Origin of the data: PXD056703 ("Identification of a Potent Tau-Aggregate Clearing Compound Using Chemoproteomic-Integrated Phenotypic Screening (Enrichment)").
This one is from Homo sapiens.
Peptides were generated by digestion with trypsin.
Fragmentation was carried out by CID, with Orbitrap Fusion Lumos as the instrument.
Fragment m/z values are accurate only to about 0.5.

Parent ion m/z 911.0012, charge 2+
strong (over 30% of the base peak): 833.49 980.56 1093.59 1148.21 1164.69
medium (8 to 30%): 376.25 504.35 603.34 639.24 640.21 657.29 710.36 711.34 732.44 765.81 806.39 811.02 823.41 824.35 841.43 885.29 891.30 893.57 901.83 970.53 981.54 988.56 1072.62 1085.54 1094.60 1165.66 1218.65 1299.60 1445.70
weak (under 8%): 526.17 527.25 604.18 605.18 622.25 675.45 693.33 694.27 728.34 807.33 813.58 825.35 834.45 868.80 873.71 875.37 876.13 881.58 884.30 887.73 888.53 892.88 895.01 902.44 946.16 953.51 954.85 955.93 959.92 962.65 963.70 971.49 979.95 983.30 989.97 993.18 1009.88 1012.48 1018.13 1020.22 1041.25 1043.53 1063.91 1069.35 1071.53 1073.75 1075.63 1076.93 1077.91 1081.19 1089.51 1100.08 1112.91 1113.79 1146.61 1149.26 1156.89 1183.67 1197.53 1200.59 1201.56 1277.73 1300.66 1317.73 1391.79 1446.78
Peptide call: SINDNIAIFTEVQK(+229.16)
Probability correct: 99%
Other candidates: none found
PTMs: a TMT 6/10/11-plex tag on K14; Precursor mass error: -0.2 ppm; Cleavages seen: 11 of 13; Precursor neutral mass: 1819.988 Da; Order not shown by the fragments: S1-I2, N3-D4
Annotated peaks:
  376.25 y1+
  504.35 y2+
  603.34 y3+
  732.44 y4+
  833.49 y5+
  980.56 y6+
  1093.59 y7+
  1164.69 y8+
  1277.73 y9+
  1391.79 y10+
  811.02 y12++
  657.29 b6+
  728.34 b7+
  841.43 b8+
  988.56 b9+
  1089.51 b10+
  1218.65 b11+
  1317.73 b12+
  1445.70 b13+
  1075.63 y7-H2O+
  1146.61 y8-H2O+
  526.17 b5-H2O+
  710.36 b7-H2O+
  823.41 b8-H2O+
  824.35 b8-NH3+
  970.53 b9-H2O+
  1071.53 b10-H2O+
  1072.62 b10-NH3+
  1200.59 b11-H2O+
  1299.60 b12-H2O+
  639.24 b6-H2O+ or y9++
  901.83 p-H2O++
  604.18 y3+ isotope
  825.35 b8-NH3+ isotope
  834.45 y5+ isotope
  981.54 y6+ isotope
  1073.75 b10-NH3+ isotope
  1094.60 y7+ isotope
  1165.66 y8+ isotope
  1446.78 b13+ isotope